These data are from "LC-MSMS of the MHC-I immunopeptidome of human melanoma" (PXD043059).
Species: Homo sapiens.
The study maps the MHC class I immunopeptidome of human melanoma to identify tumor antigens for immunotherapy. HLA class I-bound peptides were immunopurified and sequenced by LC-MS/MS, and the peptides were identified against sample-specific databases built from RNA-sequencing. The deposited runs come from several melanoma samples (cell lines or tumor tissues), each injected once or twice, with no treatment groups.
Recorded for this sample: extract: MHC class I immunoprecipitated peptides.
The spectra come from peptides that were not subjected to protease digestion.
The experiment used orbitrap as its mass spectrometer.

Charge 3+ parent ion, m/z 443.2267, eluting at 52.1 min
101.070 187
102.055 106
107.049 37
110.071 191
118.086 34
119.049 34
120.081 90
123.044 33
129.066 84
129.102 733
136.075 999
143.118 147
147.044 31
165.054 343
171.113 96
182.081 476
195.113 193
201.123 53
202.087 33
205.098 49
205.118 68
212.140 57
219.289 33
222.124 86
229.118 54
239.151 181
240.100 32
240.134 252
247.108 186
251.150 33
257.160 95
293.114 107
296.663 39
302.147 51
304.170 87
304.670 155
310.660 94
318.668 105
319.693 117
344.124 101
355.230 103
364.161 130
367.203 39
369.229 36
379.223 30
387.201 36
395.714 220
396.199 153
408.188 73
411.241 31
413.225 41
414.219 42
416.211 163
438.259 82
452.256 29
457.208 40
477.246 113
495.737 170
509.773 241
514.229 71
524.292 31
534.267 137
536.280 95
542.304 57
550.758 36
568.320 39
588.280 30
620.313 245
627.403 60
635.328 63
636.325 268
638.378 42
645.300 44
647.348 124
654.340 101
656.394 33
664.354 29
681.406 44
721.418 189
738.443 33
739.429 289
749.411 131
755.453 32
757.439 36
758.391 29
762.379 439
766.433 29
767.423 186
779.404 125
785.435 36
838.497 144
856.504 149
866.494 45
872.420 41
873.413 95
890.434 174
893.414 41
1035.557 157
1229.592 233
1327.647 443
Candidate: KQPEHLGLDQY
Probability correct: 99%
Mods: none
Formula: C59H90N16O19
Theoretical neutral mass: 1326.6568 Da
Mass error: +1.1 ppm
Bond coverage: 7 of 10
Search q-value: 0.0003
Precursor neutral mass: 1326.658 Da
Residues the ladder does not order: K1-Q2, P3-H5
Peak annotations:
  101.070 immonium Q
  102.055 immonium E
  110.071 immonium H
  120.081 b2-H2O^2
  136.075 immonium Y
  182.081 y1
  239.151 b2-H2O
  240.134 b2-NH3
  257.160 b2
  293.114 y2-NH3
  302.147 b5-NH3^2
  310.660 b5^2
  364.161 internal PEH
  367.203 b6^2
  387.201 b7-NH3^2
  395.714 b7^2
  452.256 b8^2
  477.246 internal PEHL
  509.773 b9^2
  534.267 internal PEHLG
  620.313 b5
  647.348 internal PEHLGL